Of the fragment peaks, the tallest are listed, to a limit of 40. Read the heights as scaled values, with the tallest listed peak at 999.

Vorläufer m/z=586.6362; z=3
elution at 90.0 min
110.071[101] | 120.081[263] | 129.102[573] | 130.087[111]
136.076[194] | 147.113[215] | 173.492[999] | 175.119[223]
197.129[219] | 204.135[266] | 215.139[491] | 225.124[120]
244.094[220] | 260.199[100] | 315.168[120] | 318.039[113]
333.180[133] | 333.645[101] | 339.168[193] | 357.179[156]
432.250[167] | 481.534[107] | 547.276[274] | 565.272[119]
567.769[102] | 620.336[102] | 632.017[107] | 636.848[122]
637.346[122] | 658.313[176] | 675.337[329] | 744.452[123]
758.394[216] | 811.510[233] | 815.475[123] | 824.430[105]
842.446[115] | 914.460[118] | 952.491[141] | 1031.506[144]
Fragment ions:
| m/z | ion |
|---|---|
| 129.102 | y(1)-18 |
| 130.087 | y(1)-17 |
| 147.113 | y(1) |
| 204.135 | y(2) |
| 215.139 | a(2) |
| 225.124 | b(2)-18 |
| 244.094 | int(NE) |
| 315.168 | y(3)-18 |
| 333.180 | y(3) |
| 339.168 | b(3)-18 |
| 357.179 | b(3) |
| 432.250 | y(4) |
| 547.276 | y(5) |
| 636.848 | y(11)^2+ |
| 637.346 | y(11)^2+ iso1 |
| 658.313 | y(6)-17 |
| 675.337 | y(6) |
| 758.394 | y(13)^2+ |
| 824.430 | b(7)-18 |
| 952.491 | b(8)-18 |
| 1031.506 | y(9) |
Rank 1: ELNELKDQIQDVEGK, 0.99
Molecular formula: C74H124N20O29; Mass error: +1.4 ppm; Explained intensity: 55%; Bonds covered: 10 of 14; Neutral mass: 1756.887 Da; Order not shown by the fragments: E1-L2, L5-K6, D7-I9

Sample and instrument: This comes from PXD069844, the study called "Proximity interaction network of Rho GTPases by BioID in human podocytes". Sample from Homo sapiens. Sample conditions: material: immortalized podocytes, streptavidin pulldown; treatment: BioID bait Rac1; genotype: wild type. Enzyme: trypsin. Source instrument: Orbitrap Fusion.